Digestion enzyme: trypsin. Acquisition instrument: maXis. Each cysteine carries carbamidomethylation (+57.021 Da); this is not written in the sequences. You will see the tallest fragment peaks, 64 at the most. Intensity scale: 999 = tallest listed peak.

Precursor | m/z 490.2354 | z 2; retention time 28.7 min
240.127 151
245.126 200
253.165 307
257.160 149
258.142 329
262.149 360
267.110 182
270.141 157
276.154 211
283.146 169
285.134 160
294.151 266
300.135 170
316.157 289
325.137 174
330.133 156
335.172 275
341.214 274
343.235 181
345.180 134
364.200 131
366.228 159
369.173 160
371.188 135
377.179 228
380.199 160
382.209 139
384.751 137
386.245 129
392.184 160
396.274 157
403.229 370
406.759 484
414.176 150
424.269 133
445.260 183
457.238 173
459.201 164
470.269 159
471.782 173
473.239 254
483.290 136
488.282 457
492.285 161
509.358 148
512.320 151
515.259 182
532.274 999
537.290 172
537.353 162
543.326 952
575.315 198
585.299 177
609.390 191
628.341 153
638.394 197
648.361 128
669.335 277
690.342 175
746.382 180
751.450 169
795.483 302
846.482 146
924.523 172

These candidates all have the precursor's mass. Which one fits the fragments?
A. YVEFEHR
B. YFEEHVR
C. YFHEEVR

C. Per candidate, the matched b and y ions number 1 for A, 2 for B and 4 for C.

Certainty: 85%
Ions assigned:
y3: 403.229
y4: 532.274
y5: 669.335
y5++: 335.172
y2-NH3: 257.160
a2: 283.146